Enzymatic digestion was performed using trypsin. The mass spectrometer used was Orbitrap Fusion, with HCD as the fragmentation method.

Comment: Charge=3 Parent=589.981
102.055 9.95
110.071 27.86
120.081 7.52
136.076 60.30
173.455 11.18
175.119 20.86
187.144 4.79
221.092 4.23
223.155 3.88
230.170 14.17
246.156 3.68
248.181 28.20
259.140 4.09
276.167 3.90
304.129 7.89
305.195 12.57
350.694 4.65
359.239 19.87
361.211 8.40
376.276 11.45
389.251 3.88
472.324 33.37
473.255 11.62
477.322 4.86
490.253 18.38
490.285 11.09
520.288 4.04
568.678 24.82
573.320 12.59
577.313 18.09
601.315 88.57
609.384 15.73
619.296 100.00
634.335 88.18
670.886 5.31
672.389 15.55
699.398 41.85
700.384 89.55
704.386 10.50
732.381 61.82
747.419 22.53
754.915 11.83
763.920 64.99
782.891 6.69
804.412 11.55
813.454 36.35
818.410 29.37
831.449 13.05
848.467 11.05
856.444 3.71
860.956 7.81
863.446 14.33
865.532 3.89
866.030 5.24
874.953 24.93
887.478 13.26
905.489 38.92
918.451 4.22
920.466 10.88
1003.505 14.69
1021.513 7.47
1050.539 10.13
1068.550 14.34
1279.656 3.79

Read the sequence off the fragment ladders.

The precursor ion (m/z 589.981, charge 3+) has a neutral mass of 1766.921 Da.

For the y series, read from the C-terminus and start from water plus a proton (19.018):
y1 175.119: +156.101 = R
y2 276.167: +101.048 = T
y3 389.251: +113.084 = L/I
y4 520.288: +131.037 = M
y5 577.313: +57.025 = G
y6 634.335: +57.022 = G
y7 747.419: +113.084 = L/I
y8 848.467: +101.048 = T
y9 905.489: +57.022 = G
y10 1068.550: +163.061 = Y
Remainder from the last y ion to MH+: 699.38 = a stretch of undetermined residues

Starting from a proton (1.007), the b series reads from the N-terminus:
b 473.255: +472.248 = a gap consistent with D + Q, or E + N, or G + W, after taking off the terminal +229.16
b 601.315: +128.060 = Q
b 700.384: +99.069 = V
b 863.446: +163.062 = Y
b 920.466: +57.020 = G
b 1021.513: +101.047 = T

These singly charged ions give only part of the sequence: [472.248]QVYGTLGGMLTR. Any L could be I.

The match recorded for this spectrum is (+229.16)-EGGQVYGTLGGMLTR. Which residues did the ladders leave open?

472.248 = (+229.16)-EGG (calculated 472.248)
Whole peptide: calculated 1766.919 Da, measured 1766.921.

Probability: 0.99
Labelled peaks: 102.055 immonium E | 136.076 immonium Y | 175.119 y1 | 221.092 internal YG | 230.170 intact tag | 259.140 y2-NH3 | 276.167 y2 | 389.251 y3 | 473.255 b3 | 520.288 y4 | 573.320 a4 | 577.313 y5 | 601.315 b4 | 634.335 y6 | 672.389 a5 | 700.384 b5 | 747.419 y7 | 848.467 y8 | 863.446 b6 | 887.478 y9-H2O | 905.489 y9 | 920.466 b7 | 1003.505 b8-H2O | 1021.513 b8 | 1050.539 y10-H2O | 1068.550 y10